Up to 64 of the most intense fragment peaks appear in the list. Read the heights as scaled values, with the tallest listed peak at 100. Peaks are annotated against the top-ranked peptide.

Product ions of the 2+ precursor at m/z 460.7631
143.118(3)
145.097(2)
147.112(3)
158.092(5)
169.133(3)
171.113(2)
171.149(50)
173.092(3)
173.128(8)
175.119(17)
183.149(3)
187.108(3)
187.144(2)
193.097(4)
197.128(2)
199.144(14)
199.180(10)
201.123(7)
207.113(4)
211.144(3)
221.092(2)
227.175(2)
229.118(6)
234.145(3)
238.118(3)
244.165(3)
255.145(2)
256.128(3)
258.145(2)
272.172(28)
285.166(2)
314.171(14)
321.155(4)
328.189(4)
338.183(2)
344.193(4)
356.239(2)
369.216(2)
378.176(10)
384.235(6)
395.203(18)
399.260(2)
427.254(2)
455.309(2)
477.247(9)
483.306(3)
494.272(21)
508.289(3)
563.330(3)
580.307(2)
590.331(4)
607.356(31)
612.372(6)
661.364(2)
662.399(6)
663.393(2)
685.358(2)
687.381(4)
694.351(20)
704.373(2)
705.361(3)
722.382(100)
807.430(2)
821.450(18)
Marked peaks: 175.119 [y1], 338.183 [y2], 395.203 [y3], 494.272 [y4], 607.356 [y5], 722.382 [y6], 821.450 [y7], 199.144 [b2], 314.171 [b3], 427.254 [b4], 158.092 [y1-NH3], 321.155 [y2-NH3], 378.176 [y3-NH3], 477.247 [y4-NH3], 590.331 [y5-NH3], 704.373 [y6-H2O], 705.361 [y6-NH3], 171.149 [a2], 399.260 [a4], 193.097 [int(GY-CO)], 201.123 [int(DL-CO)], 221.092 [int(GY)], 229.118 [int(DL)], 328.189 [int(VDL)]
Best match: VVDLVGYR, 99%
Modified residues: none | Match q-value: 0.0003 | Protein: E3 ubiquitin-protein ligase TRIM56 (Trim56, A6J044) | Position in protein: 146-153 | Organism: Rattus norvegicus | Measured neutral mass: 919.512 Da | Order taken from the database: none

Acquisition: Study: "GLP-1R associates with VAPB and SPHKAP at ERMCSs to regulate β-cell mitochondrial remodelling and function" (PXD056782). The analysed material came from Rattus norvegicus. Proteins were cut into peptides with trypsin. Tandem mass spectra were obtained on Q Exactive by means of HCD fragmentation.